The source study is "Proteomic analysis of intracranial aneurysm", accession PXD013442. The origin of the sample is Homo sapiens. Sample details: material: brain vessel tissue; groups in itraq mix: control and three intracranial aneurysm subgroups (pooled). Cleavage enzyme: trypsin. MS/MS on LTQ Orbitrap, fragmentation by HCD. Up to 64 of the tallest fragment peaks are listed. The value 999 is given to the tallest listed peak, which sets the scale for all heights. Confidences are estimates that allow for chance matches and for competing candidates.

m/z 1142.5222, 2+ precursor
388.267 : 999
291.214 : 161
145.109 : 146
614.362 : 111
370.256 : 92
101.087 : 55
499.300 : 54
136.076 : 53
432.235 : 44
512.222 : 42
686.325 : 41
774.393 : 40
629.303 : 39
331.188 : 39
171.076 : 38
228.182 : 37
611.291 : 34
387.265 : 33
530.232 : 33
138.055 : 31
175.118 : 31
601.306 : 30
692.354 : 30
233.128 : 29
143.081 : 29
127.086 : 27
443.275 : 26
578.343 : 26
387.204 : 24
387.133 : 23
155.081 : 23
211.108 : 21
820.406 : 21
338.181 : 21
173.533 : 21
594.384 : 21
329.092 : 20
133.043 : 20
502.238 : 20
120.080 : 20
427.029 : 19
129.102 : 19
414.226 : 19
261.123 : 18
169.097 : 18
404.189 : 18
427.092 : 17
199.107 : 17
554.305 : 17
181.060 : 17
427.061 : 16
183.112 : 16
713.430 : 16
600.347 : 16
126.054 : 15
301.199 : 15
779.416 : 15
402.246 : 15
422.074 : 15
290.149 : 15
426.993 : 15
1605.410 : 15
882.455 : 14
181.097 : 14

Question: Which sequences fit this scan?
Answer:
- [iTRAQ4plex]-WTPYQGC[Carbamidomethyl]EALC[Carbamidomethyl]C[Carbamidomethyl]PEPK[iTRAQ4plex]	high, 99%

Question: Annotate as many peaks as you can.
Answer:
| m/z | ion |
|---|---|
| 133.043 | imm. C(cam) |
| 136.076 | imm. Y |
| 145.109 | whole tag |
| 181.097 | int TP-H2O |
| 199.107 | int TP |
| 233.128 | int PY-CO |
| 261.123 | int PY |
| 291.214 | y_1 |
| 331.188 | b_1 |
| 370.256 | y_2-H2O |
| 387.133 | int C[Carbamidomethyl]PE |
| 388.267 | y_2 |
| 414.226 | b_2-H2O |
| 432.235 | b_2 |
| 499.300 | y_3-H2O |
| 614.362 | y_4 |
| 692.354 | b_4 |
| 774.393 | y_5 |
| 820.406 | b_5 |